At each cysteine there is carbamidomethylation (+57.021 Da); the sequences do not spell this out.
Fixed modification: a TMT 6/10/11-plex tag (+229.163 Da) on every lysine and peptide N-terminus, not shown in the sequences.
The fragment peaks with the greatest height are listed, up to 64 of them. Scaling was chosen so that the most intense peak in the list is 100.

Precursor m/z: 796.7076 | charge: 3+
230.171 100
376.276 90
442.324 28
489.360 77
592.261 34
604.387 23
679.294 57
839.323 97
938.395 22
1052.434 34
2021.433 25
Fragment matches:
mz,ion
376.276,y1
489.360,y2
604.387,y3
592.261,b3
679.294,b4
839.323,b5
938.395,b6
1052.434,b7
230.171,intact tag
ID: SCDSCVNLENNFDDIK
Certainty: secure
PTMs: only the fixed ones; Monoisotopic mass: 2387.1139 Da; Mass error: -5.4 ppm; Intensity explained: 91%; Backbone bonds with an ion: 8 of 15; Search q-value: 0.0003; Protein's organism: Danio rerio; Neutral mass: 2387.101 Da

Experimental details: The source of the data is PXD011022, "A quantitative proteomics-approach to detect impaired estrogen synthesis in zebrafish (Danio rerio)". Sample: Danio rerio. Experimental condition: material: liver; time: 21 days exposure. Protein digestion was performed with trypsin. For these measurements the instrument was Q Exactive.